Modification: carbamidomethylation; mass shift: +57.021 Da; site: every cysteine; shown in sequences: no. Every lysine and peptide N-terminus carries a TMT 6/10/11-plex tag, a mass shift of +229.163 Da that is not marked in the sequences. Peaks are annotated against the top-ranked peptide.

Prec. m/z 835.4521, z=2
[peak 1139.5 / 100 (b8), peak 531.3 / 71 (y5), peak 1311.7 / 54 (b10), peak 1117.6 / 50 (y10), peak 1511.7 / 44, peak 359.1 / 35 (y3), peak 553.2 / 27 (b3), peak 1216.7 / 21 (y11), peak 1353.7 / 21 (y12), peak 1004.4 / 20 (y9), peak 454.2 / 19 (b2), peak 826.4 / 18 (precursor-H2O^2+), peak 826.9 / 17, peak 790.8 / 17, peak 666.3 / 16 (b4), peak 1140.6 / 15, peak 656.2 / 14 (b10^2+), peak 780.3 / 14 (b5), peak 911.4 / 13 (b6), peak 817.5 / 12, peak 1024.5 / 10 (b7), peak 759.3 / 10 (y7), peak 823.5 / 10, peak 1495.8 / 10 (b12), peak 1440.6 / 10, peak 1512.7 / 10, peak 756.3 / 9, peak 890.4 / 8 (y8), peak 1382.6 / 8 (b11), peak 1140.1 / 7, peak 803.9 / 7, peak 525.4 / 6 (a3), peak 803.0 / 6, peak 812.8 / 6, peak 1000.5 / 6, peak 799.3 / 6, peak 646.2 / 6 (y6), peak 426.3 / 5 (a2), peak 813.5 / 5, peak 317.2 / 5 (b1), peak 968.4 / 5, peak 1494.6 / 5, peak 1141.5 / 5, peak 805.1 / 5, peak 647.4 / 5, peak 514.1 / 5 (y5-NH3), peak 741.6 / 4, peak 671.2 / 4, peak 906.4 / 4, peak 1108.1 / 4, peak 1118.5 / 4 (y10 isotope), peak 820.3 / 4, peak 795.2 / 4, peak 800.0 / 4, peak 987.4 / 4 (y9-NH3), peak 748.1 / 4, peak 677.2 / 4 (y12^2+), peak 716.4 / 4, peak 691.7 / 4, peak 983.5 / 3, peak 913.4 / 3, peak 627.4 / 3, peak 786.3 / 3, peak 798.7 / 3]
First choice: SHVINMLDGDALR (99%)
Modifications: only the fixed ones
Elemental formula: C68[13C]4H121N20[15N]O22S
Error: +4.6 ppm
Bonds covered: 11 of 12
Taxon: Escherichia coli
Observed mass: 1668.890 Da
Order not fixed by the main ion series: G9-D10

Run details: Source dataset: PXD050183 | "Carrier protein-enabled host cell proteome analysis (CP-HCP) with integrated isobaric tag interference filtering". The sample was sourced from Escherichia coli. The sample: strain: DH5-alpha; material: cell lysate digest; medium: LB broth. The protein sample was treated with trypsin for digestion. Spectra were acquired by CID fragmentation; the instrument was Orbitrap Fusion. Expect fragment mass errors of up to 0.5 m/z.